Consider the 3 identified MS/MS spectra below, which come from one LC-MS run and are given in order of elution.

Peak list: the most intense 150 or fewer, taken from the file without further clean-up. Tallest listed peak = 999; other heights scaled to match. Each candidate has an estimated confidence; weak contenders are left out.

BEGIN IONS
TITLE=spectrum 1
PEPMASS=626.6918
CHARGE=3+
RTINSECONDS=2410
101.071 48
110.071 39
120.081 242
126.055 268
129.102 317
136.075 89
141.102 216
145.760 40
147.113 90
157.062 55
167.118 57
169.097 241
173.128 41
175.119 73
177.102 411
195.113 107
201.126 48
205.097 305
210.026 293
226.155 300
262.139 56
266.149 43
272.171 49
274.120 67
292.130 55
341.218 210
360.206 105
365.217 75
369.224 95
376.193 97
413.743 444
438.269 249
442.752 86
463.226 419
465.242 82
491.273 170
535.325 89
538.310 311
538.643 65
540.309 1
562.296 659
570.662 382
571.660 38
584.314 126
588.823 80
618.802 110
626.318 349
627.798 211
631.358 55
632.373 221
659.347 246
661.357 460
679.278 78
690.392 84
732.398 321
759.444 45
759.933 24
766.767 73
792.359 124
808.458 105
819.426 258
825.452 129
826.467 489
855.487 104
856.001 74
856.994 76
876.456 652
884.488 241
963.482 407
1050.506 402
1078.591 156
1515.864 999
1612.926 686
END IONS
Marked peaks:
147.113 → y(1)
341.218 → y(3)
438.269 → y(4)
535.325 → y(5)
632.373 → y(6)
365.217 → y(7)²⁺
826.467 → y(8)
413.743 → y(8)²⁺
1515.864 → y(16)
1612.926 → y(17)
538.310 → y(17)³⁺
855.487 → y(18)²⁺
570.662 → y(18)³⁺
169.097 → b(2)
266.149 → b(3)
129.102 → y(1)-H2O
226.155 → y(2)-H2O
141.102 → a(2)
465.242 → internal PPAAGA
538.643 → y(17)³⁺+i
Possible identities:
- PAPPPPAAGAPKPPPPPPPK (confidence 99%)
PTMs: none
Calculated mass: 1877.0563 Da
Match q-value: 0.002

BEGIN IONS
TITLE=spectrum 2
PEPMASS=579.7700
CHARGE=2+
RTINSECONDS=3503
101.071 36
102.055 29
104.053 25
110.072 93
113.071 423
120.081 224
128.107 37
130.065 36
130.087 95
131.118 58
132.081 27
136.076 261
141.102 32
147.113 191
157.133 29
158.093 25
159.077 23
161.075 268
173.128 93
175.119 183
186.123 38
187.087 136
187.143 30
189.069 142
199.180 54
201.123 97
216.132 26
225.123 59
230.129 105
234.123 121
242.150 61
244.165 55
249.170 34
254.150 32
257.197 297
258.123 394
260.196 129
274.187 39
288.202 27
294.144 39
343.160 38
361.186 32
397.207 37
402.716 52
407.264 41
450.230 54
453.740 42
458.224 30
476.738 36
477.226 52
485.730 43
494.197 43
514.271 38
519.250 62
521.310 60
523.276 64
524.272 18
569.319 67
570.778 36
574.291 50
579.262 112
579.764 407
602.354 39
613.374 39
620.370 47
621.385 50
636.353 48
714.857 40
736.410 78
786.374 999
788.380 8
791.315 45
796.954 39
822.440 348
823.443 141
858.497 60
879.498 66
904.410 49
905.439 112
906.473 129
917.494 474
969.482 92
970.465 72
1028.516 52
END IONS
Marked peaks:
147.113 → y(1)
260.196 → y(2)
407.264 → y(3)
521.310 → y(4)
620.370 → y(5)
822.440 → y(7)
969.482 → y(8)
189.069 → b(2)
130.087 → y(1)-NH3
402.716 → y(7)-H2O²⁺
161.075 → a(2)
361.186 → internal VNF
104.053 → Imm-M
120.081 → Imm-F
823.443 → y(7)+i
Possible identities:
- GMM[Oxidation]SDVNFLK isolated at M+1 (confidence 99%)
PTMs: oxidation on M3
Calculated mass: 1156.5257 Da
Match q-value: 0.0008

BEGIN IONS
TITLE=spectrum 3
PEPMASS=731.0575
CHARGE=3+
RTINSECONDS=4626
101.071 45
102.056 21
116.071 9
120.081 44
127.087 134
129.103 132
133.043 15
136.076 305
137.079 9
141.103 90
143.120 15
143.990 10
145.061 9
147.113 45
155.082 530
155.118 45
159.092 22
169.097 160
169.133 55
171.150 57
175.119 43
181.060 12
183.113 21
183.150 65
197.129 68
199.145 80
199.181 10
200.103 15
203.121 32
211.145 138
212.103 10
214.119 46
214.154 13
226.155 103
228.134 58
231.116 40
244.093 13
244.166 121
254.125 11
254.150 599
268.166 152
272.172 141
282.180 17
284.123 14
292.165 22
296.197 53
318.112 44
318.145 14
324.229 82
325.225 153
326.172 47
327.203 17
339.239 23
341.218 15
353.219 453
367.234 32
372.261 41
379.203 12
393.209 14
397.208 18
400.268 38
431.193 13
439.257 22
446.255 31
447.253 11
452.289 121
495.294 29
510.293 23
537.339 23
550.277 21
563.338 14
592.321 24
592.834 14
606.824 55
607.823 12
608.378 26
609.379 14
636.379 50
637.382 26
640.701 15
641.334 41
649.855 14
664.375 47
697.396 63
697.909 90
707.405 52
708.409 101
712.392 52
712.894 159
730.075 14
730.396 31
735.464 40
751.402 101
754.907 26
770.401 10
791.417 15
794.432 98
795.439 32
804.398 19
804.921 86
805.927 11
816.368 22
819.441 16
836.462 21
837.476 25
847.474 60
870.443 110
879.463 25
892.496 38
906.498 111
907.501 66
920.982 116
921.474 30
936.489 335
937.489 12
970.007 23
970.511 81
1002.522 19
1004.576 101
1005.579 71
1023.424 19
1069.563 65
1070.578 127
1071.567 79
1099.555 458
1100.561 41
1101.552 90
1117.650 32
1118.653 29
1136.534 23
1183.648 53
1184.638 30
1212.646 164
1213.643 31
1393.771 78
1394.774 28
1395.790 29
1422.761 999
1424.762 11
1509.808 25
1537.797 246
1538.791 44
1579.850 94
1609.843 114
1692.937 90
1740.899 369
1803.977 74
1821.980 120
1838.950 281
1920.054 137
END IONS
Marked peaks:
175.119 → y(1)
272.172 → y(2)
400.268 → y(3)
563.338 → y(4)
664.375 → y(5)
751.402 → y(6)
879.463 → y(7)
936.489 → y(8)
1099.555 → y(9)
550.277 → y(9)²⁺
1212.646 → y(10)
606.824 → y(10)²⁺
1422.761 → y(12)
1537.797 → y(13)
804.921 → y(14)²⁺
870.443 → y(15)²⁺
1838.950 → y(16)
155.082 → b(2)
254.150 → b(3)
353.219 → b(4)
452.289 → b(5)
127.087 → a(2)
226.155 → a(3)
325.225 → a(4)
171.150 → internal VV-CO
183.150 → internal PL-CO
199.145 → internal VV
203.121 → internal VM-CO
211.145 → internal PL
231.116 → internal VM
284.123 → internal ADP
292.165 → internal YK
318.112 → internal MAD
324.229 → internal PLL
326.172 → internal DPL
397.208 → internal ADPL
439.257 → internal DPLL
101.071 → Imm-Q
136.076 → Imm-Y
137.079 → Imm-Y+i
937.489 → y(8)+i
1100.561 → y(9)+i
1213.643 → y(10)+i
1538.791 → y(13)+i
Possible identities:
- [Delta:H(2)C(2)]-AGVVVMADPLLYGQSTYKPR (confidence 90%)
PTMs: an acetaldehyde adduct on the N-terminus
Calculated mass: 2190.1507 Da
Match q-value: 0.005

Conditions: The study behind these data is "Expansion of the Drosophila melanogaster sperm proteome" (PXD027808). Sample organism: Drosophila melanogaster. Proteomic analysis of sperm isolated from seminal vesicles of Drosophila melanogaster males to expand the sperm proteome. Sperm came from 7-day-old virgin and mated males, about 300 males pooled per replicate, with two biological replicates per condition planned. Sample conditions: strain: w1118; material: sperm from seminal vesicles; time: 7 days old; medium: cornmeal medium. Proteins were digested with trypsin. Spectra were acquired on Q Exactive.